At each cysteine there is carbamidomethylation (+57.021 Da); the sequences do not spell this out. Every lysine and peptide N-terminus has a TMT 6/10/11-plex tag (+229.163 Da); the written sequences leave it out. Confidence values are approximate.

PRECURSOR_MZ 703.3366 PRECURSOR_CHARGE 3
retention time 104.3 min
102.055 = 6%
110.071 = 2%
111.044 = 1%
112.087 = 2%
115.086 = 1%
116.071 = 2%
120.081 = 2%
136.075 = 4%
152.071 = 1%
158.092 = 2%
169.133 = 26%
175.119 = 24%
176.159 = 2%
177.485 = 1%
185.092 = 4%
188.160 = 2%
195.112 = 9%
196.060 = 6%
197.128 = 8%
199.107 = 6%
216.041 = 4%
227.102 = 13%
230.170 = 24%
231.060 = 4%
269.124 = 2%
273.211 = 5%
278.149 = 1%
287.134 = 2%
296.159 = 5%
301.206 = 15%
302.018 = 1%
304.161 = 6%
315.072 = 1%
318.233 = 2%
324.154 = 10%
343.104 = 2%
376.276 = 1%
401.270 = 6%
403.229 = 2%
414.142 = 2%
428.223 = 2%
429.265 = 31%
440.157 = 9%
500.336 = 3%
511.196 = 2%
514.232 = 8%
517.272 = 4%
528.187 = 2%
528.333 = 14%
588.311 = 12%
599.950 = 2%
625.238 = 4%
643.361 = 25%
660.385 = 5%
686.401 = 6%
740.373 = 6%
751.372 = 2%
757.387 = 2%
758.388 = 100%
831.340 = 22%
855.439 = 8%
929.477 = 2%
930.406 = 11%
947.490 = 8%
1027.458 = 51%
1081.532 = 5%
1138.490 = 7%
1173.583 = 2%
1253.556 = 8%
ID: AQVDDPPEPVY(+79.97)ANVER
Assignment confidence: high, 99%
Calculated mass: 2106.9826 Da; Error: +2.5 ppm; Backbone bonds with an ion: 14 of 15; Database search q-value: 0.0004; Protein match: Isoform 2 of Rho GTPase-activating protein 27 (Arhgap27, A2AB59-2); Residues: 18-33; Protein's organism: Mus musculus
Identified fragments: Imm-E = 102.055, Imm-R-NH3 = 112.087, Imm-Y = 136.075, y1-NH3 = 158.092, internal PV-CO = 169.133, y1 = 175.119, internal PP = 195.112, internal PV = 197.128, internal PE-CO = 199.107, Imm-Y(ph) = 216.041, internal PE = 227.102, intact tag = 230.170, internal DD = 231.060, a1 = 273.211, y2-NH3 = 287.134, b1 = 301.206, y2 = 304.161, internal Y(+79.97)A = 315.072, internal PPE = 324.154, internal VY(+79.97) = 343.104, a2 = 401.270, y3 = 403.229, internal VY(+79.97)A = 414.142, b2 = 429.265, internal PVY(+79.97) = 440.157, a3 = 500.336, internal PVY(+79.97)A = 511.196, y8++ = 514.232, y4 = 517.272, internal VY(+79.97)AN = 528.187, b3 = 528.333, y5 = 588.311, internal PVY(+79.97)AN = 625.238, b4 = 643.361, b5-H2O = 740.373, b5 = 758.388, y6 = 831.340, b6 = 855.439, y7 = 930.406, y8 = 1027.458, b8 = 1081.532, y9-H2O = 1138.490, y10 = 1253.556

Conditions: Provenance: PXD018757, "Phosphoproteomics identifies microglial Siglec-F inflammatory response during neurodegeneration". Organism(s): Mus musculus. The sample: method: TMT labelled, phosphopeptide enrichment, LC-MS/MS; extract: phosphotyrosine enrichment. The protease used was trypsin. Fragmentation was carried out by HCD.